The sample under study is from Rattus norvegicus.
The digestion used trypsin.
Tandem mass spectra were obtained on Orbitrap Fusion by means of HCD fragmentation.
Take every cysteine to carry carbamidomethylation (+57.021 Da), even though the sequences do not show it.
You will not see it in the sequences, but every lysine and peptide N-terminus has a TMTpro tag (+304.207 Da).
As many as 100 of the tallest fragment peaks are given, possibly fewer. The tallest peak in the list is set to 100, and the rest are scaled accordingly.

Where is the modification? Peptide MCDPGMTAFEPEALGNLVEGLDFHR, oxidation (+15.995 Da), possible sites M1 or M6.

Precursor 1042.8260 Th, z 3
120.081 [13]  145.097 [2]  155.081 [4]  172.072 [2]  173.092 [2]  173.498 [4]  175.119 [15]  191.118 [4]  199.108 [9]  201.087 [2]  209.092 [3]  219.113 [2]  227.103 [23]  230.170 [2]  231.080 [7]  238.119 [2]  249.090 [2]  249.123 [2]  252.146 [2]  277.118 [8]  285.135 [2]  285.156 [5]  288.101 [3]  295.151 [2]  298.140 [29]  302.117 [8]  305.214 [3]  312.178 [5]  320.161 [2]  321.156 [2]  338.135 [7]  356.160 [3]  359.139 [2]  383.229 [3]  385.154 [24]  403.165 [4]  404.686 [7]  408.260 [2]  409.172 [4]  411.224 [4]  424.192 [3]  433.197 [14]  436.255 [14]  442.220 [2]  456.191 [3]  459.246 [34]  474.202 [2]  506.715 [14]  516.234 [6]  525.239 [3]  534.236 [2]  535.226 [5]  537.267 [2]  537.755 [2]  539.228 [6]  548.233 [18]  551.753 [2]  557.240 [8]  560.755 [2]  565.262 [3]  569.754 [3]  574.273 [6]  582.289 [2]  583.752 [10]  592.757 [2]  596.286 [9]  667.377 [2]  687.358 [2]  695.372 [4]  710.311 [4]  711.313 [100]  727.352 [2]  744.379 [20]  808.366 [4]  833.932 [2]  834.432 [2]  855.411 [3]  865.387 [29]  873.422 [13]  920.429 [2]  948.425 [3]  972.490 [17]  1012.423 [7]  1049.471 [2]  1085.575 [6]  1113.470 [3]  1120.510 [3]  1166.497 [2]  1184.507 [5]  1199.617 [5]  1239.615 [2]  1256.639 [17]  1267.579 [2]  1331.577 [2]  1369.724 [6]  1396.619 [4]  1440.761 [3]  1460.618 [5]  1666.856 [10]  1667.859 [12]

M6, not M1, is consistent with b1 at 436.255, b3 at 711.313 and b5 at 865.387. The modification is assigned to M6: MCDPGM(ox)TAFEPEALGNLVEGLDFHR.

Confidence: 99%
Fragment assignments: 120.081 Imm-F, 145.097 TA-CO internal, 155.081 PG internal, 172.072 GN internal, 173.092 TA internal, 175.119 y1, 191.118 AF-CO internal, 199.108 EP-CO internal, 201.087 EA internal, 209.092 EP-H2O internal, 219.113 AF internal, 227.103 EP internal, 231.080 M(ox)T-H2O internal, 249.090 M(ox)T internal, 249.123 FE-CO internal, 277.118 FE internal, 285.135 FH internal, 285.156 LGN internal, 295.151 y2-NH3, 298.140 PEA internal, 302.117 PGM(ox) internal, 305.214 whole tag, 312.178 y2, 320.161 TAF internal, 403.165 PGM(ox)T internal, 408.260 a1, 411.224 PEAL internal, 436.255 b1, 442.220 y3-NH3, 459.246 y3, 474.202 PGM(ox)TA internal, 574.273 y4, 582.289 PEALGN internal, 596.286 b2, 687.358 y5, 711.313 b3, 727.352 y6-NH3, 744.379 y6, 808.366 b4, 833.932 y15++, 834.432 y15++ isotope, 855.411 y7-H2O, 865.387 b5, 873.422 y7, 948.425 b6-CH4SO, 972.490 y8, 1012.423 b6, 1049.471 b7-CH4SO, 1085.575 y9, 1113.470 b7, 1120.510 b8-CH4SO, 1166.497 b8-H2O, 1184.507 b8, 1199.617 y10, 1239.615 y11-NH3, 1256.639 y11, 1267.579 b9-CH4SO, 1331.577 b9, 1369.724 y12, 1396.619 b10-CH4SO, 1440.761 y13, 1460.618 b10, 1666.856 y15, 1667.859 y15 isotope